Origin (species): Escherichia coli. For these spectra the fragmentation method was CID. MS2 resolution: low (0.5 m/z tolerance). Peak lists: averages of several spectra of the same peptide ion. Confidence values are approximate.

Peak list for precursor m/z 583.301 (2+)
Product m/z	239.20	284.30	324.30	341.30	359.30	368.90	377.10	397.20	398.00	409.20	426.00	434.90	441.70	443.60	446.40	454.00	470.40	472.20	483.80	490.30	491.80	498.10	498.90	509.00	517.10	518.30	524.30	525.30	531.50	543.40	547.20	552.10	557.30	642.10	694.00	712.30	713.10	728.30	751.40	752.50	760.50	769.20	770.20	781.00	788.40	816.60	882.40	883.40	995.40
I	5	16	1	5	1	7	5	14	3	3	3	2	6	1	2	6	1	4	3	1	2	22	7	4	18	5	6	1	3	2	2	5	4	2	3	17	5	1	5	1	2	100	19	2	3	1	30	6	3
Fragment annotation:
y3+: 377.10
y4+: 524.30
y6+: 712.30
y7+: 769.20
y8+: 882.40
y8++: 441.70
y9+: 995.40
y9++: 498.10
b3+: 284.30
b4+: 397.20
y7-H2O+: 751.40
a6+: 557.30
y4+ M+1: 525.30
y7-H2O+ M+1: 752.50
y7+ M+1: 770.20
y8+ M+1: 883.40
Candidate peptides: {"GLLIGMGM[Oxidation]TEK": "85%", "GLLIGM[Oxidation]GMTEK": "10%"}
Molecular formula: C49H88N12O16S2 | Intensity explained: 69% | Bond coverage: 6 of 10 | Stretches of unproven order: G1-L2, M6-G7, T9-K11